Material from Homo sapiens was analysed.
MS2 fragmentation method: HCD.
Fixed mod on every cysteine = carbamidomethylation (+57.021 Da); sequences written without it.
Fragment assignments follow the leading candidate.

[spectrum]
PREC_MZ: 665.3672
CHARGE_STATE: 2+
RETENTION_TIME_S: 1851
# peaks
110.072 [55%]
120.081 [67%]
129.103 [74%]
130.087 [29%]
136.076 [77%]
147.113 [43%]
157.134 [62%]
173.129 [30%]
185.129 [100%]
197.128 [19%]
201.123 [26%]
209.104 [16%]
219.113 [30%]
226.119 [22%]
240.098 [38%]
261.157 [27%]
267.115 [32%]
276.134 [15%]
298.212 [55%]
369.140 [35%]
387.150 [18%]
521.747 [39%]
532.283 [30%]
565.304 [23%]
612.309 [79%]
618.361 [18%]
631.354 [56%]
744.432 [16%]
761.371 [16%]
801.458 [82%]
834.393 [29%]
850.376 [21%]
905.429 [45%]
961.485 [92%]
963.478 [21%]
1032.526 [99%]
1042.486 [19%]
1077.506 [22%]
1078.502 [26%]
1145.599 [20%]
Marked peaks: [(185.129, "b2"), (1032.526, "y10"), (961.485, "y9"), (801.458, "y8"), (157.134, "a2"), (631.354, "y6"), (298.212, "b3"), (532.283, "y5"), (1145.599, "y11"), (744.432, "y7")]
Rank 1: ALLACGIVNSGVR, almost certain
Explained intensity: 38%
Bond coverage: 7 of 12
Protein's organism: Homo sapiens
Neutral mass: 1328.720 Da
Order not fixed by the main ion series: A1-L2, N9-R13